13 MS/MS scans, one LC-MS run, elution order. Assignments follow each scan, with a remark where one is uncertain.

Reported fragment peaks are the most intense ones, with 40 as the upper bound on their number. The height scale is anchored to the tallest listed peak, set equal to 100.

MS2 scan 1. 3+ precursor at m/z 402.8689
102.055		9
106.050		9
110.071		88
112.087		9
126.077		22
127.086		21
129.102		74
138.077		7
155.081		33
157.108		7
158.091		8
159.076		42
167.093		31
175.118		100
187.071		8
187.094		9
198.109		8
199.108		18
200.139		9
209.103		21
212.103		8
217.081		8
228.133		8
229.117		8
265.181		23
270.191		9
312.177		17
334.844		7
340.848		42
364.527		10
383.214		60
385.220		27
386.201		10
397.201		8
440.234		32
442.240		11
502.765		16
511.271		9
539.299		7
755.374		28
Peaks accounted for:
y(1)	175.12
y(3)	440.23
y(4)	539.30
y(6)	755.37
y(7)²⁺	442.24
y(8)³⁺	340.85
y(9)³⁺	364.53
b(2)	187.07
y(1)-H2O	157.11
y(1)-NH3	158.09
a(2)	159.08
E immonium	102.06
H immonium	110.07
R-NH3 immonium	112.09
Assignment: DAHKSEVAH[Carbamidomethyl]R
Match confidence: 35%
Could also be: DAHKSE[Carbamidomethyl]VAHR, 30%

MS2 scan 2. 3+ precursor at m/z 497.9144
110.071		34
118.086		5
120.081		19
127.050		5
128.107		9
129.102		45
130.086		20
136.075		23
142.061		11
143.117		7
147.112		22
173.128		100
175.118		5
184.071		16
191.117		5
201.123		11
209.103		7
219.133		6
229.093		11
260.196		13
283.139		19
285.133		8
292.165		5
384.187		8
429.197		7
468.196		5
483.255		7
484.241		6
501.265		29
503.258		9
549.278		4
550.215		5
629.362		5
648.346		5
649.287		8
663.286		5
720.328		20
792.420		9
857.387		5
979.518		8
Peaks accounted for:
y(1)	147.11
y(2)	260.20
y(8)	979.52
b(2)	229.09
y(1)-H2O	129.10
y(1)-NH3	130.09
H immonium	110.07
F immonium	120.08
Y immonium	136.08
Assignment: [Carbamidomethyl]-GNFHAVYRDDLK
Match confidence: 35%

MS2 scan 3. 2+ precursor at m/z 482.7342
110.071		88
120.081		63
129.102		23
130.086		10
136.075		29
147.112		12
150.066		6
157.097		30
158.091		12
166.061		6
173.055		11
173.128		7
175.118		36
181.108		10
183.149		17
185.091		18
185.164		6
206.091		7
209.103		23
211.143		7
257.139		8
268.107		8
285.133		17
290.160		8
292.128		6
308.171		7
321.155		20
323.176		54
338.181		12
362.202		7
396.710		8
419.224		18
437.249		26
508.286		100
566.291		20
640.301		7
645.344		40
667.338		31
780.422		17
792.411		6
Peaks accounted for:
y(1)	175.12
y(2)	338.18
y(3)	437.25
y(4)	508.29
y(5)	645.34
y(5)²⁺	323.18
y(6)	792.41
y(6)²⁺	396.71
b(2)	173.06
y(1)-NH3	158.09
y(2)-NH3	321.16
a(3)	292.13
HA-CO internal	181.11
HA internal	209.10
FH-CO internal	257.14
FH internal	285.13
HAV internal	308.17
H immonium	110.07
F immonium	120.08
Y immonium	136.08
Assignment: GN[Deamidated]FHAVYR
Match confidence: 95%
Cleavages seen: 6 of 7
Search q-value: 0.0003
Taxon: Homo sapiens

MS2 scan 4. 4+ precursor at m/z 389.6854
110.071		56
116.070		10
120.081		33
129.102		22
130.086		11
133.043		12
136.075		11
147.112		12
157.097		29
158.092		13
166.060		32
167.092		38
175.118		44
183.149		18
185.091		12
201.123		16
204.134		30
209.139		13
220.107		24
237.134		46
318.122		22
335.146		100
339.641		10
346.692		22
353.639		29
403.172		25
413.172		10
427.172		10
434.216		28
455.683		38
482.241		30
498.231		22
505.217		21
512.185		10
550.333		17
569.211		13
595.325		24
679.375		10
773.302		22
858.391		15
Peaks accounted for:
y(1)	175.12
y(2)	335.15
y(3)	434.22
b(2)	237.13
b(4)	512.19
b(6)²⁺	403.17
b(8)²⁺	505.22
y(1)-NH3	158.09
y(2)-NH3	318.12
a(2)	209.14
C[Carbamidomethyl]DVH[Carbamidomethyl] internal	569.21
H immonium	110.07
F immonium	120.08
C(cam) immonium	133.04
Assignment: VHC[Carbamidomethyl]DVH[Carbamidomethyl]FGLVC[Carbamidomethyl]R
Match confidence: 50%
Could also be: VHC[Carbamidomethyl]D[Carbamidomethyl]VHFGLVC[Carbamidomethyl]R, 20%

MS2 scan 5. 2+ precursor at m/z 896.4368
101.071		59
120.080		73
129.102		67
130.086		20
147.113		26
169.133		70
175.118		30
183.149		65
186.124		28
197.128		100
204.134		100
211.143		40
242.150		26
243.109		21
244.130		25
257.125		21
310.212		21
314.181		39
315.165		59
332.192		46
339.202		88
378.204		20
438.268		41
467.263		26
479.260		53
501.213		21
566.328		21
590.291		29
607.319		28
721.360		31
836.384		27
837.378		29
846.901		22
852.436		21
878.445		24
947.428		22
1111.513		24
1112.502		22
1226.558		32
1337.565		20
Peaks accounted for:
y(1)	147.11
y(2)	204.13
y(3)	332.19
y(4)	479.26
y(5)	607.32
y(6)	721.36
y(7)	836.38
y(9)	1111.51
y(14)²⁺	846.90
b(2)	197.13
b(3)	310.21
b(4)	438.27
b(5)	566.33
y(1)-H2O	129.10
y(1)-NH3	130.09
y(2)-H2O	186.12
y(3)-H2O	314.18
y(3)-NH3	315.17
y(5)-NH3	590.29
y(8)-NH3	947.43
y(11)-NH3	1337.57
a(2)	169.13
PL-CO internal	183.15
PL internal	211.14
LQ internal	242.15
NQ internal	243.11
QQ internal	257.13
PLQ internal	339.20
PLQQ internal	467.26
Q immonium	101.07
F immonium	120.08
Assignment: VPLQQN[Deamidated]FQDNQFQGK
Match confidence: 90%
Could also be: VPLQQNFQ[Deamidated]DNQFQGK, 5%
Cleavages seen: 13 of 14
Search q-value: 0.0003
Taxon: Homo sapiens

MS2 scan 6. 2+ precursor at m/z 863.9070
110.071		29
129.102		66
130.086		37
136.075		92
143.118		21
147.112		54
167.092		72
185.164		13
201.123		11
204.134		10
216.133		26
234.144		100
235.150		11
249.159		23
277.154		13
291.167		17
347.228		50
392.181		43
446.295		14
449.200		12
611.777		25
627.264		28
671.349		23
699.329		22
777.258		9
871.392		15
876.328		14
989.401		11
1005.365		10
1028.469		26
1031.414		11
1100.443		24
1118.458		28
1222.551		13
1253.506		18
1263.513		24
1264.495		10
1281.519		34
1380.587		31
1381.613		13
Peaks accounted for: none
Assignment: not identified

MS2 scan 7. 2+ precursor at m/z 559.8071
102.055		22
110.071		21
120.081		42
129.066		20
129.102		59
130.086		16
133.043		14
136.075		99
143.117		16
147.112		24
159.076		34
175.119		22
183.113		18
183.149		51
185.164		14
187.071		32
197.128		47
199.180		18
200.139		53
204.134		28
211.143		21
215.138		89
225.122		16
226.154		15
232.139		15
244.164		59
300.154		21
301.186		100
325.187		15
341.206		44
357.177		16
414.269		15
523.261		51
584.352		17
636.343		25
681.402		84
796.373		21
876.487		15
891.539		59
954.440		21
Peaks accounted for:
y(1)	147.11
y(2)	244.16
y(7)	876.49
b(3)	300.15
y(1)-H2O	129.10
y(1)-NH3	130.09
y(2)-H2O	226.15
b(2)-H2O	225.12
a(1)	102.06
a(2)	215.14
IGE[Carbamidomethyl] internal	357.18
Y immonium	136.08
Assignment: EIGE[Carbamidomethyl]LYLPK
Match confidence: 15%
Could also be: [Carbamidomethyl]-EIGELYLPK, 15%

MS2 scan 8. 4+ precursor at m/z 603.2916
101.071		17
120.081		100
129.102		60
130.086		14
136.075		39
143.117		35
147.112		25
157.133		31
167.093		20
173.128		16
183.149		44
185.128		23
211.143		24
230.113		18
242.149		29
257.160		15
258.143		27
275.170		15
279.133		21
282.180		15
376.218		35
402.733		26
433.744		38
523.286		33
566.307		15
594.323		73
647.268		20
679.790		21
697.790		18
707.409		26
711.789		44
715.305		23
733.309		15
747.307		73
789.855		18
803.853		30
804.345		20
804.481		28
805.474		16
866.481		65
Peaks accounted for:
y(1)	147.11
y(2)	275.17
y(3)	376.22
y(4)	523.29
y(5)	594.32
y(6)	707.41
y(7)²⁺	402.73
b(4)²⁺	230.11
b(11)²⁺	647.27
b(12)²⁺	711.79
b(13)²⁺	747.31
b(14)²⁺	803.85
y(1)-H2O	129.10
y(1)-NH3	130.09
y(2)-H2O	257.16
y(2)-NH3	258.14
AL-CO internal	157.13
LP-CO internal	183.15
AL internal	185.13
LP internal	211.14
ALP internal	282.18
Q immonium	101.07
F immonium	120.08
Assignment: [Carbamyl]-KGETFSC[Carbamidomethyl]M[Oxidation]VGHEALPLAFTQK
Match confidence: 55%

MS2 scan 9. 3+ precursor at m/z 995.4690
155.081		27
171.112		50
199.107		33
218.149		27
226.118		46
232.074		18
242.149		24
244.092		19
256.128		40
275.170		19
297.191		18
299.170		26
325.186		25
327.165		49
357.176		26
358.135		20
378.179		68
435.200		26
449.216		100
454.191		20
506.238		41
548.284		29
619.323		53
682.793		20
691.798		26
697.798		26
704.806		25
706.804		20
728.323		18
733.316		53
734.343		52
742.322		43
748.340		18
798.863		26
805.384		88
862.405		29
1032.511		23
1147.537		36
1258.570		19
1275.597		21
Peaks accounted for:
y(2)	218.15
y(3)	378.18
y(4)	449.22
y(5)	548.28
y(6)	619.32
y(7)	734.34
y(8)	805.38
y(10)	1032.51
y(11)	1147.54
y(12)	1275.60
b(2)	199.11
b(3)	256.13
b(4)	327.17
b(13)²⁺	706.80
b(14)²⁺	742.32
b(15)²⁺	798.86
y(12)-NH3	1258.57
b(13)-H2O²⁺	697.80
b(14)-H2O²⁺	733.32
a(2)	171.11
a(4)	299.17
PG internal	155.08
PGA internal	226.12
AC[Carbamidomethyl] internal	232.07
LQ internal	242.15
QD internal	244.09
PGAV internal	325.19
LQD internal	357.18
QDN internal	358.14
Assignment: TPGAVNAC[Carbamidomethyl]H[Carbamidomethyl]LSC[Carbamidomethyl]SALLQDNIADAVAC[Carbamidomethyl]AK
Match confidence: 65%

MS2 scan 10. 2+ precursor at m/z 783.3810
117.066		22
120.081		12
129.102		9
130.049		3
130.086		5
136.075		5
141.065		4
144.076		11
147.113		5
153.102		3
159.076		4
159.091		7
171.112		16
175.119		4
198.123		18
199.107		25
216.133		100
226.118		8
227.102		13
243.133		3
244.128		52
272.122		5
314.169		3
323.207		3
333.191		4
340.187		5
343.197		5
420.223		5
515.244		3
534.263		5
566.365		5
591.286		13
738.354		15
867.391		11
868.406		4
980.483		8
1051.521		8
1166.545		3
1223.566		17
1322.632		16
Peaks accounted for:
y(1)	147.11
y(2)	333.19
y(3)	420.22
y(4)	534.26
y(5)	591.29
y(6)	738.35
y(7)	867.39
y(8)	980.48
y(9)	1051.52
y(10)	1166.55
y(11)	1223.57
y(12)	1322.63
b(2)	244.13
b(3)	343.20
b(5)	515.24
y(1)-H2O	129.10
y(1)-NH3	130.09
b(2)-H2O	226.12
a(1)	117.07
a(2)	216.13
LE internal	243.13
VGD internal	272.12
ALE internal	314.17
F immonium	120.08
W immonium	159.09
Assignment: [Carbamidomethyl]-SVVGDALEFGNSWK
Match confidence: 60%

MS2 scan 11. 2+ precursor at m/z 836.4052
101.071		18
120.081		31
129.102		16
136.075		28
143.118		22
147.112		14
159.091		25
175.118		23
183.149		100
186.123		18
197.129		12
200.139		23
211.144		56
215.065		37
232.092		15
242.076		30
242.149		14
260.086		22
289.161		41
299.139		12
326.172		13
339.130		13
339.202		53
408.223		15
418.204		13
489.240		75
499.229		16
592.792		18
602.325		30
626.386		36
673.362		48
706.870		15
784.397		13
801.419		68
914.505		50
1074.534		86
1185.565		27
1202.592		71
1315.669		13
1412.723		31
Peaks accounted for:
y(1)	175.12
y(2)	289.16
y(3)	418.20
y(4)	489.24
y(5)	602.33
y(6)	673.36
y(7)	801.42
y(8)	914.51
y(9)	1074.53
y(10)	1202.59
y(11)	1315.67
y(12)	1412.72
y(12)²⁺	706.87
b(2)	260.09
y(7)-NH3	784.40
y(10)-NH3	1185.57
y(10)-H2O²⁺	592.79
b(2)-H2O	242.08
b(3)-H2O	339.13
a(2)	232.09
PI-CO internal	183.15
PI internal	211.14
IQ internal	242.15
PIQ internal	339.20
PIQC[Carbamidomethyl] internal	499.23
Q immonium	101.07
Assignment: D[Carbamidomethyl]SPIQC[Carbamidomethyl]IQAIAENR
Match confidence: 40%
Could also be: [Carbamidomethyl]-DSPIQC[Carbamidomethyl]IQAIAENR, 30%

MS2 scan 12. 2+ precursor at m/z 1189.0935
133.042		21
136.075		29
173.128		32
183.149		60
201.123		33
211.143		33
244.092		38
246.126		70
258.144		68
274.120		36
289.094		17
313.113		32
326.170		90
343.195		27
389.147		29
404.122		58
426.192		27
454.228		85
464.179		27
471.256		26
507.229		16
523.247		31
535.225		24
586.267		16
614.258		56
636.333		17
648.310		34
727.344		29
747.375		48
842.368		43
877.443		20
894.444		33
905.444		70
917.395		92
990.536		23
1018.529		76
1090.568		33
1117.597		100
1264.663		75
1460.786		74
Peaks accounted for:
y(4)	464.18
y(8)	917.40
b(2)	201.12
b(3)	258.14
b(8)	905.44
b(9)	1018.53
b(10)	1117.60
b(11)	1264.66
b(13)	1460.79
a(2)	173.13
a(8)	877.44
a(9)	990.54
PID internal	326.17
C[Carbamidomethyl]ID internal	389.15
DQC[Carbamidomethyl] internal	404.12
LPEN internal	454.23
PENH[Carbamidomethyl] internal	535.23
PIDQC[Carbamidomethyl] internal	614.26
PENH[Carbamidomethyl]I internal	648.31
PIDQC[Carbamidomethyl]I internal	727.34
PENH[Carbamidomethyl]IV internal	747.38
C(cam) immonium	133.04
Assignment: SLGLPENH[Carbamidomethyl]IVFPVPIDQC[Carbamidomethyl]IDG
Match confidence: 20%
Could also be: SLGLPE[Carbamidomethyl]NHIVFPVPIDQC[Carbamidomethyl]IDG, 15%

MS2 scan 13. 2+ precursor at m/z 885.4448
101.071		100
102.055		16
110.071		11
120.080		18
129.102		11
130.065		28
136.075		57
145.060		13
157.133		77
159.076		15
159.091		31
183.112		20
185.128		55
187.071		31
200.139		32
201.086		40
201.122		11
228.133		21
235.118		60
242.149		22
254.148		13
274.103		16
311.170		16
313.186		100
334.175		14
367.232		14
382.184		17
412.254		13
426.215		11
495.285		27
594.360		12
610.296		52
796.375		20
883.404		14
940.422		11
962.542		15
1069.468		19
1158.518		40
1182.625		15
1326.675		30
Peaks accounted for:
y(10)	1158.52
b(2)	185.13
b(3)	313.19
b(4)	412.25
y(2)-H2O	201.09
b(5)-H2O	495.29
b(6)-H2O	594.36
a(2)	157.13
SGE internal	274.10
PHF internal	382.18
PHFLD internal	610.30
PHFLDW internal	796.38
Q immonium	101.07
E immonium	102.06
H immonium	110.07
F immonium	120.08
W immonium	159.09
Assignment: ALQVTVPHFLDWSGEA
Match confidence: 85%
Cleavages seen: 4 of 15
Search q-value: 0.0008
Taxon: Homo sapiens

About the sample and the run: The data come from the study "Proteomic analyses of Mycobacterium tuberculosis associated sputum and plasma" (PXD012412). Species listed for the study: Mycobacterium tuberculosis and Homo sapiens. Recorded for this sample: extract: FASP tryptic digest. Protein cleavage by trypsin. Data were collected with HCD fragmentation on Q Exactive.